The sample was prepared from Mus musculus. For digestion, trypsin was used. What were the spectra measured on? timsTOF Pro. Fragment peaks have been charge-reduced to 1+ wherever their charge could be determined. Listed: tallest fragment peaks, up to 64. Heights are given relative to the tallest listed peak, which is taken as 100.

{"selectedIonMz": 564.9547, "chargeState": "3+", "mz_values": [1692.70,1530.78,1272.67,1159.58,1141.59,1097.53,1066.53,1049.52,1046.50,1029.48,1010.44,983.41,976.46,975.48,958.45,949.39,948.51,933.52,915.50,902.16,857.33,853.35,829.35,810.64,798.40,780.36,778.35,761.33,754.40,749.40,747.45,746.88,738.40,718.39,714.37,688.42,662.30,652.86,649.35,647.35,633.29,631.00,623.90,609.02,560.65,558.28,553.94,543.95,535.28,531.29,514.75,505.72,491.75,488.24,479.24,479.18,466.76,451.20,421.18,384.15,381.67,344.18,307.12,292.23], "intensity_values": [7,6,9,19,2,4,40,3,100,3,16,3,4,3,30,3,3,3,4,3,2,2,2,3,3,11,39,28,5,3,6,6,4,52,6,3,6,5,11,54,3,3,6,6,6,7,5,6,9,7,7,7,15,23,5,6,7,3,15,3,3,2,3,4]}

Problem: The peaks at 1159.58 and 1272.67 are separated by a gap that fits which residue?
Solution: The two peaks differ by 113.09; this matches leucine or isoleucine (L/I), residue mass 113.08.

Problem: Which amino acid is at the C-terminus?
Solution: Arginine, written R.

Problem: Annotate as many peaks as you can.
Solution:
421.18 y3 +DMR
647.35 y5 +LL
718.39 y6 +A
466.76 y7^2 +K(hib)
531.29 y8^2 +E
761.33 b6
488.24 b7^2 +K(hib)
1046.50 b8 +A
1159.58 b9 +L
1272.67 b10 +L
915.50 y7-NH3
1029.48 b8-NH3
514.75 b8-H2O^2
1141.59 b9-H2O
344.18 int. EK(hib)

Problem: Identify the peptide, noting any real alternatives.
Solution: M(ox)AHYLEK(hib)ALLDMR
Probability: 90%
Could also be: nothing close

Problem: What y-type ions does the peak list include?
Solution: y3, y5, y6, y7 and y8.

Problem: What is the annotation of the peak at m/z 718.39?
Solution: m/z 718.39 is identified as y6, representing the last 6 residues (ALLDMR), charge 1+.

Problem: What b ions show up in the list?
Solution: b6, b7, b8, b9 and b10.